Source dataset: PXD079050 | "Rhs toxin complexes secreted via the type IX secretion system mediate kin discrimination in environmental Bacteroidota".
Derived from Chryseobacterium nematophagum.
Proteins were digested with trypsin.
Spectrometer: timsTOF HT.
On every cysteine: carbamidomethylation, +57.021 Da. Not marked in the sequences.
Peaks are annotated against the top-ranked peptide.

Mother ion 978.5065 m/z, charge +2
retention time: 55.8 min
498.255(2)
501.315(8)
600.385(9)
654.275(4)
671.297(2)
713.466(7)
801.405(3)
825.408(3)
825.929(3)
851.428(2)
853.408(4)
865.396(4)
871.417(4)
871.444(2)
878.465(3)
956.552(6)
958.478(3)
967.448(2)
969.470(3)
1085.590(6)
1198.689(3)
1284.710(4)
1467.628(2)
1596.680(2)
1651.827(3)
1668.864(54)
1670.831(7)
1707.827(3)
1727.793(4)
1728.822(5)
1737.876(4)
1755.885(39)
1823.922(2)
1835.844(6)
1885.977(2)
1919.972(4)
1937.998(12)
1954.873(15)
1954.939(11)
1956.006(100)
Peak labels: {"501.315": "y4", "600.385": "y5", "713.466": "y6", "956.552": "y8", "1085.590": "y9", "1198.689": "y10", "1668.864": "y15", "1755.885": "y16", "878.465": "y16^2", "671.297": "b7", "871.417": "b9", "1651.827": "y15-17", "825.929": "y15-18^2", "1737.876": "y16-18", "654.275": "b7-17", "853.408": "b9-18", "1956.006": "precursor"}
Suggested sequence: SLSPDGNSIQ[+0.9840]NEIVNVIR
Reliability: very high, 98%
Monoisotopic mass: 1954.9960 Da; Share of listed intensity explained: 71%; Backbone bonds with an ion: 9 of 17; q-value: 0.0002; Protein match: Serine protease (D1632_04990, A0A3M7LCP5); Residues: 89-106; Neutral mass: 1954.998 Da; Order taken from the database: S1-L2, P4-N7, N11-E12, N15-R18